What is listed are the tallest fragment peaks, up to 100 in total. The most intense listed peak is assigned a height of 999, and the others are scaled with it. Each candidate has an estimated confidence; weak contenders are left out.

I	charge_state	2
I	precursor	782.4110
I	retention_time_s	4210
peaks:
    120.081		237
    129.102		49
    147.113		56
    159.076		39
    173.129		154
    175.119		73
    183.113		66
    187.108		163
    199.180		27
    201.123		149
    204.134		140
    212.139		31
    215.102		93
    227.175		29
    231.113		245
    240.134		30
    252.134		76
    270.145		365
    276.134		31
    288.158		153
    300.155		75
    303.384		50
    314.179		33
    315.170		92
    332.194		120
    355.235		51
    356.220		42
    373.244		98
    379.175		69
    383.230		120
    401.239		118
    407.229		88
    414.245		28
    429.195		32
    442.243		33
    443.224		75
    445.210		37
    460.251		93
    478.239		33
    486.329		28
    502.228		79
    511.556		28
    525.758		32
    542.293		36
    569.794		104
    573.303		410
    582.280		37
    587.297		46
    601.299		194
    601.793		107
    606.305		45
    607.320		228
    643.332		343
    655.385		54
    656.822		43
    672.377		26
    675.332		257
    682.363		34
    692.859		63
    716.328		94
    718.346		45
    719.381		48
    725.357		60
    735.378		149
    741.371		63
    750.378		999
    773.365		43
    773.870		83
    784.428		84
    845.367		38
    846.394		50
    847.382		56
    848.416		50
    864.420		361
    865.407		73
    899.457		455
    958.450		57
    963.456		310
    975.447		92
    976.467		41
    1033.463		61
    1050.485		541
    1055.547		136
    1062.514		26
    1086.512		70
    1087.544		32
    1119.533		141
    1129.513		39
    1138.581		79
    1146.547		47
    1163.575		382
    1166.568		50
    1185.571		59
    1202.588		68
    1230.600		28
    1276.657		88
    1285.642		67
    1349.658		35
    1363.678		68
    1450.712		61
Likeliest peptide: ISSLLE(+57.02)EQFQQGK (high)
Modified residues: carbamidomethylation on E6 | Monoisotopic mass: 1562.7940 Da | Precursor error: +8.6 ppm | Matched intensity: 39% | Species: Homo sapiens | Measured neutral mass: 1562.807 Da | Order not fixed by the main ion series: none
Annotation:
| m/z | ion |
|---|---|
| 1050.485 | y8 |
| 1163.575 | y9 |
| 270.145 | b3-H2O |
| 864.420 | y7 |
| 120.081 | imm F |
| 607.320 | y5 |
| 187.108 | y2-NH3 |
| 173.129 | a2 |
| 288.158 | b3 |
| 735.378 | y6 |
| 201.123 | b2 |
| 204.134 | y2 |
| 383.230 | b4-H2O |
| 332.194 | y3 |
| 401.239 | b4 |
| 373.244 | a4 |
| 460.251 | y4 |
| 1276.657 | y10 |
| 443.224 | y4-NH3 |
| 1363.678 | y11 |
| 183.113 | b2-H2O |
| 1033.463 | y8-NH3 |
| 1450.712 | y12 |
| 147.113 | y1 |
| 129.102 | y1-H2O |
| 1146.547 | y9-NH3 |
| 718.346 | y6-NH3 |
| 314.179 | y3-H2O |
| 442.243 | y4-H2O |
| 429.195 | internal-LE(+57.02)E |

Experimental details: Sample from Homo sapiens. For digestion, trypsin was used. The spectra come from Q Exactive HF, and fragmentation was by HCD.